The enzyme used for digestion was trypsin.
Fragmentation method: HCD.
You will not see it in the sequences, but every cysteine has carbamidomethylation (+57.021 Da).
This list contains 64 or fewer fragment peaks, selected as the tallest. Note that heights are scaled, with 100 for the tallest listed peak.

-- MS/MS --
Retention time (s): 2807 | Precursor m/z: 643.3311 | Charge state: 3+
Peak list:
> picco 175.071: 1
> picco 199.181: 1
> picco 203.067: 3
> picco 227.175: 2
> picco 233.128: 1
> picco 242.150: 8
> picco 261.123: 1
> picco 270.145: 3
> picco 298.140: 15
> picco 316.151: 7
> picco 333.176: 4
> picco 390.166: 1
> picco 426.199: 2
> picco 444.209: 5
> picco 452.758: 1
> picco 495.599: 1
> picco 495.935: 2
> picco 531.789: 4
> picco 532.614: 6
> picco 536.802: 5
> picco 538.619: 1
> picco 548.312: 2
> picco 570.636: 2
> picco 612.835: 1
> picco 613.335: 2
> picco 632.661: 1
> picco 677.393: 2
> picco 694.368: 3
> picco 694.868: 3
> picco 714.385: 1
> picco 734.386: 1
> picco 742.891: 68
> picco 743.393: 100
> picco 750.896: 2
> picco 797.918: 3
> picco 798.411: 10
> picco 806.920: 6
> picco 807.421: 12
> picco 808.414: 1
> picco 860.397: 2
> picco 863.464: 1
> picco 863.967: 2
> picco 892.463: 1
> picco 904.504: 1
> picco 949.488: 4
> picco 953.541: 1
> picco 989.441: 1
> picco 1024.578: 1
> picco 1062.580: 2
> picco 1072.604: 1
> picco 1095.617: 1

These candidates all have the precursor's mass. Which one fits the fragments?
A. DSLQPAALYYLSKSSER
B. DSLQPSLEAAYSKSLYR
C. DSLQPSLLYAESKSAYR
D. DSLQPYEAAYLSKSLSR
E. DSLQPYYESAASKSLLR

Option D, DSLQPYEAAYLSKSLSR.

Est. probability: 0.99
Assignments:
743.393 → y13^2 M+1
742.891 → y13^2
298.140 → b3-H2O
798.411 → y14-NH3^2
242.150 → int(LQ)
316.151 → b3
806.920 → y14^2
444.209 → b4
203.067 → b2
797.918 → y14-H2O^2
694.868 → y12^2 M+1
694.368 → y12^2
863.967 → y15^2 M+1
677.393 → y6
548.312 → y10^2
426.199 → b4-H2O
612.835 → y11^2
233.128 → int(PY-CO)
863.464 → y15^2
1095.617 → y10
175.071 → a2
953.541 → y8
1024.578 → y9
261.123 → int(PY)
390.166 → int(PYE)